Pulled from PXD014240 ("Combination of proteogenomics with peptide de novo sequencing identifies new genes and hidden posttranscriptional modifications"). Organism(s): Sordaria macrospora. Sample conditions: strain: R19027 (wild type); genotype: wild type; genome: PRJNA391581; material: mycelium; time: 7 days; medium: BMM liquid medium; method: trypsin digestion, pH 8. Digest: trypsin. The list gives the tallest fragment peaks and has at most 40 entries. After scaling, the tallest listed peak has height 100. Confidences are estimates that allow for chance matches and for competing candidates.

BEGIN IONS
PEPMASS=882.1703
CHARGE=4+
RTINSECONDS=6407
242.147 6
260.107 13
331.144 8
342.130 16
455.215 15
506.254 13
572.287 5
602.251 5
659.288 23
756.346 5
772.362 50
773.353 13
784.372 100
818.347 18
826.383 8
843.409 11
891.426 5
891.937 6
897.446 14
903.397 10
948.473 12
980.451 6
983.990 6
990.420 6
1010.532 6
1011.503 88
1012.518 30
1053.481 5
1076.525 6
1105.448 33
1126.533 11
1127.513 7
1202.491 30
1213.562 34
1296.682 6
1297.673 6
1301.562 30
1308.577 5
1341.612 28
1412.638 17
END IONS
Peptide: DPEIMGIM[Oxidation]SDPVMQAILQQAQSDPAALSEHMR
Certainty: 0.55
Close rivals: DPEIM[Oxidation]GIMSDPVMQAILQQAQSDPAALSEHMR, probability 0.45
Same sequence; the site is what is uncertain.
Protein's organism: Sordaria macrospora | Neutral mass: 3524.652 Da
Fragment assignments under the best match:
* 659.288 = y5
* 772.362 = y6
* 843.409 = y7
* 1011.503 = y9
* 506.254 = y9^2+
* 1126.533 = y10
* 1213.562 = y11
* 1341.612 = y12
* 1412.638 = y13
* 891.426 = y16^2+
* 342.130 = b3
* 455.215 = b4
* 756.346 = b7
* 903.397 = b8
* 990.420 = b9
* 1105.448 = b10
* 1202.491 = b11
* 1301.562 = b12
* 826.383 = y7-NH3
* 242.147 = internal-LQ
* 260.107 = internal-MQ
* 331.144 = internal-MQA